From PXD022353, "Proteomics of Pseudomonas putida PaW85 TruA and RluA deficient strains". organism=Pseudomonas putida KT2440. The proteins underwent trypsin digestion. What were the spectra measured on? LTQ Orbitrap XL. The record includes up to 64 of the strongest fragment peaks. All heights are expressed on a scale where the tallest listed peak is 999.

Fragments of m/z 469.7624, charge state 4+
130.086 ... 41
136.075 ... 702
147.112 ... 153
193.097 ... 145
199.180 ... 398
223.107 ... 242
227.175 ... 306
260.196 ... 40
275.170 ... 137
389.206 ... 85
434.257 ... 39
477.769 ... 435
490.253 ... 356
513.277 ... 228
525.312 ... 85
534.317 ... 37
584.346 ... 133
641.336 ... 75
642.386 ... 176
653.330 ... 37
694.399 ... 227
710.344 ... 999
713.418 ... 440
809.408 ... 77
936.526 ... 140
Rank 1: KRADIPSVSLVGYTNAGK
Posterior probability: 0.99
Molecular formula: C82H138N24O26 | Mass error: -0.5 ppm | Matched intensity: 60% | Bonds covered: 10 of 17 | Residues whose order the peaks leave open: K1-I5, P6-V8, A16-G17
Assigned peaks: 130.086 [y1-NH3] | 136.075 [imm(Y)] | 147.112 [y1] | 275.170 [y3] | 389.206 [y4] | 434.257 [b8^2] | 477.769 [b9^2] | 490.253 [y5] | 525.312 [b10-H2O^2] | 534.317 [b10^2] | 584.346 [b5] | 653.330 [y6] | 710.344 [y7] | 809.408 [y8] | 936.526 [b9-H2O]